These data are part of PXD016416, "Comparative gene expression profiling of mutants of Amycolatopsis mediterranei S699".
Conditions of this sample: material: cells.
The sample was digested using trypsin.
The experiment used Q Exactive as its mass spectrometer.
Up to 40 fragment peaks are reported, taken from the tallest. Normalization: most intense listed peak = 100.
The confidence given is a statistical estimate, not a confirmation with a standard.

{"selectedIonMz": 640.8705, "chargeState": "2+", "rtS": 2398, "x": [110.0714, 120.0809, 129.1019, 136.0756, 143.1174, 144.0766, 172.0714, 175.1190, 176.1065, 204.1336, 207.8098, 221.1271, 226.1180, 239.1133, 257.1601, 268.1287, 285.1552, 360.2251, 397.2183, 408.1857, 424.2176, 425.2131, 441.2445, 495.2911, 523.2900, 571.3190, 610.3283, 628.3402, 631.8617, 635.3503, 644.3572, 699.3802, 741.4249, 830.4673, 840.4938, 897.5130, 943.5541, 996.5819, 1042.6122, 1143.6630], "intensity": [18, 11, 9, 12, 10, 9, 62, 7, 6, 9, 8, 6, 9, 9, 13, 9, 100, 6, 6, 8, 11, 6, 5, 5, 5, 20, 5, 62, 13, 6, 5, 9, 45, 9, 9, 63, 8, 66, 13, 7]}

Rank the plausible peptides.
- NGIVGVIGPNGVGK	very strong

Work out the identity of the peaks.
129.1019 y1-H2O, 144.0766 a2, 172.0714 b2, 204.1336 y2, 257.1601 a3, 268.1287 b3-NH3, 285.1552 b3, 360.2251 y4, 424.2176 b5-NH3, 425.2131 internal-PNGVG, 441.2445 b5, 523.2900 b6-NH3, 571.3190 y6, 628.3402 y7, 631.8617 precursor-H2O++, 741.4249 y8, 840.4938 y9, 897.5130 y10, 996.5819 y11